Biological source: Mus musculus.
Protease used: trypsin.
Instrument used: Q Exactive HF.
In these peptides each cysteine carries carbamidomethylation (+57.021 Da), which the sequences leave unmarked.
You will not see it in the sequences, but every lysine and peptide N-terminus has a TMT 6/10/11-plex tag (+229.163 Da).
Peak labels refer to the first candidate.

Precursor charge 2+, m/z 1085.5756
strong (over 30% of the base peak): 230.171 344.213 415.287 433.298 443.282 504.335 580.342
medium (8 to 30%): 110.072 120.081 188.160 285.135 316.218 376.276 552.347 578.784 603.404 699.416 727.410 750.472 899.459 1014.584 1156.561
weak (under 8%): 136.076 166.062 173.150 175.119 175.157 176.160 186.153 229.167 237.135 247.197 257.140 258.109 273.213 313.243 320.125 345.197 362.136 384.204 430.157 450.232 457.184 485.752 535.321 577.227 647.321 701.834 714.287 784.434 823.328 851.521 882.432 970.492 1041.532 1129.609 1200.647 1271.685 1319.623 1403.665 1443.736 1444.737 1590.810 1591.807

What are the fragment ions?
376.276: y1, 433.298: y2, 504.335: y3, 603.404: y4, 750.472: y5, 851.521: y6, 1014.584: y7, 1129.609: y8, 1200.647: y9, 1271.685: y10, 1443.736: y12, 1590.810: y13, 344.213: b1, 443.282: b2, 580.342: b3, 727.410: b4, 784.434: b5, 899.459: b6, 970.492: b7, 1041.532: b8, 1156.561: b9, 578.784: b9++, 1319.623: b10, 882.432: b6-NH3, 701.834: b11-H2O++, 316.218: a1, 415.287: a2, 552.347: a3, 699.416: a4, 237.135: int. VH, 257.140: int. HF-CO, 258.109: int. DAA, 285.135: int. HF, 320.125: int. FGD, 384.204: int. VHF, 457.184: int. HFGD, 110.072: H immonium, 120.081: F immonium, 136.076: Y immonium, 230.171: intact tag, 1444.737: y12 M+1, 1591.807: y13 M+1

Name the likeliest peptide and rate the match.
NVHFGDAADYTFVAGK
P(correct): 99%
Lower-ranked matches: -

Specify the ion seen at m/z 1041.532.
m/z 1041.532 is due to b8, that is, the first 8 residues (NVHFGDAA), charge 1+.

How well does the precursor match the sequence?
The m/z should be 1085.5703 in theory, so the error is +4.9 ppm.